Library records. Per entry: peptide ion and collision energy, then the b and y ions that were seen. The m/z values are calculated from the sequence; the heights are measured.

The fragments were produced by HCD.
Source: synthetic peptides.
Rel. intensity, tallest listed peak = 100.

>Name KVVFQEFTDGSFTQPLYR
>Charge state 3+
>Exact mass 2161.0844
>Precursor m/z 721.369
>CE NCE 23
| m/z | intensidad | asignación |
| ----- | ----- | ----- |
| 548.32 | 100 | y4 |
| 777.43 | 44 | y6 |
| 676.38 | 27 | y5 |
| 716.35 | 18 | y12²⁺ |
| 924.49 | 18 | y7 |
| 274.66 | 13 | y4²⁺ |
| 743.86 | 13 | b13²⁺ |
| 1238.61 | 13 | b11 |
| 327.24 | 9 | b3 |
| 389.22 | 9 | y6²⁺ |
| 462.75 | 9 | y7²⁺ |
| 619.81 | 9 | b11²⁺ |
| 979.52 | 9 | b8 |
| 175.12 | 7 | y1 |
| 338.18 | 7 | y2 |
| 693.34 | 7 | b12²⁺ |
| 731.41 | 7 | b6 |
| 807.89 | 7 | b14²⁺ |
| 878.48 | 7 | b7 |
| 1011.53 | 7 | y8 |
| 1094.55 | 7 | b9 |
| 474.31 | 4 | b4 |
| 602.37 | 4 | b5 |
| 1068.55 | 4 | y9 |
| 1151.57 | 4 | b10 |
| 1385.67 | 4 | b12 |
$$$$

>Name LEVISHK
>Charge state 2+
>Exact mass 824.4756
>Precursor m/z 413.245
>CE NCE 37
| m/z | intensidad | asignación |
| ----- | ----- | ----- |
| 371.20 | 100 | y3 |
| 243.13 | 82 | b2 |
| 284.17 | 75 | y2 |
| 583.36 | 47 | y5 |
| 484.29 | 40 | y4 |
| 712.40 | 25 | y6 |
| 147.11 | 24 | y1 |
| 342.20 | 7 | b3 |
| 292.18 | 3 | y5²⁺ |
$$$$

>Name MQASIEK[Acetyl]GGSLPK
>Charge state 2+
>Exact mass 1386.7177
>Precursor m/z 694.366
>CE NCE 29
| m/z | intensidad | asignación |
| ----- | ----- | ----- |
| 1128.63 | 100 | y11 |
| 260.11 | 78 | b2 |
| 1057.59 | 55 | y10 |
| 857.47 | 48 | y8 |
| 244.17 | 33 | y2 |
| 331.14 | 31 | b3 |
| 558.32 | 28 | y6 |
| 970.56 | 25 | y9 |
| 728.43 | 22 | y7 |
| 418.18 | 9 | b4 |
| 357.25 | 5 | y3 |
| 501.30 | 5 | y5 |
| 628.85 | 5 | y12²⁺ |
| 1256.68 | 4 | y12 |
| 147.11 | 3 | y1 |
| 444.28 | 3 | y4 |
| 429.24 | 2 | y8²⁺ |
| 485.78 | 2 | y9²⁺ |
| 531.26 | 2 | b5 |
| 564.82 | 2 | y11²⁺ |
| 830.41 | 2 | b7 |
| 660.30 | 1 | b6 |
$$$$

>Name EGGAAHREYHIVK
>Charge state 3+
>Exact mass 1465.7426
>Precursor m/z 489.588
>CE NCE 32
| m/z | intensidad | asignación |
| ----- | ----- | ----- |
| 147.11 | 100 | y1 |
| 541.30 | 63 | y8²⁺ |
| 576.82 | 63 | y9²⁺ |
| 246.18 | 56 | y2 |
| 669.36 | 48 | y12²⁺ |
| 640.85 | 33 | y11²⁺ |
| 472.77 | 22 | y7²⁺ |
| 554.75 | 19 | b10²⁺ |
| 359.27 | 11 | y3 |
| 612.34 | 11 | y10²⁺ |
| 660.83 | 11 | b12²⁺ |
| 496.32 | 7 | y4 |
| 611.29 | 7 | b11²⁺ |
| 340.17 | 4 | b7²⁺ |
| 659.39 | 4 | y5 |
| 679.33 | 4 | b7 |
$$$$

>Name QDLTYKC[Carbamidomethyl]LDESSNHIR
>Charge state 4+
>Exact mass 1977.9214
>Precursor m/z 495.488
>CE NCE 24
| m/z | intensidad | asignación |
| ----- | ----- | ----- |
| 541.59 | 100 | y13³⁺ |
| 507.91 | 81 | y12³⁺ |
| 479.22 | 59 | y8²⁺ |
| 615.78 | 48 | y10²⁺ |
| 453.55 | 33 | y11³⁺ |
| 535.76 | 33 | y9²⁺ |
| 579.29 | 33 | y14³⁺ |
| 617.63 | 30 | y15³⁺ |
| 421.71 | 26 | y7²⁺ |
| 357.19 | 22 | y6²⁺ |
| 679.83 | 19 | y11²⁺ |
| 244.09 | 11 | b2 |
| 425.26 | 11 | y3 |
| 626.34 | 11 | y5 |
| 761.36 | 11 | y12²⁺ |
| 811.88 | 11 | y13²⁺ |
| 175.12 | 7 | y1 |
| 288.20 | 7 | y2 |
| 313.67 | 7 | y5²⁺ |
| 410.86 | 7 | y10³⁺ |
| 539.30 | 7 | y4 |
| 713.37 | 7 | y6 |
| 842.41 | 7 | y7 |
| 213.13 | 4 | y3²⁺ |
| 957.44 | 4 | y8 |
$$$$

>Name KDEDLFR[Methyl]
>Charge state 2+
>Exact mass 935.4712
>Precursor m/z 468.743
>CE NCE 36
| m/z | intensidad | asignación |
| ----- | ----- | ----- |
| 808.38 | 100 | y6 |
| 449.29 | 49 | y3 |
| 693.36 | 43 | y5 |
| 189.13 | 39 | y1 |
| 564.31 | 25 | y4 |
| 336.20 | 10 | y2 |
| 244.13 | 5 | b2 |
| 373.17 | 2 | b3 |
| 488.20 | 2 | b4 |
$$$$

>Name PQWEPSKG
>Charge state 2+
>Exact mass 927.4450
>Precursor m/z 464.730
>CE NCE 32
| m/z | intensidad | asignación |
| ----- | ----- | ----- |
| 388.22 | 100 | y4 |
| 226.12 | 73 | b2 |
| 541.24 | 33 | b4 |
| 204.13 | 28 | y2 |
| 703.34 | 26 | y6 |
| 412.20 | 19 | b3 |
| 831.40 | 13 | y7 |
| 291.17 | 11 | y3 |
| 517.26 | 8 | y5 |
| 725.33 | 5 | b6 |
| 352.17 | 2 | y6²⁺ |
| 638.29 | 2 | b5 |
$$$$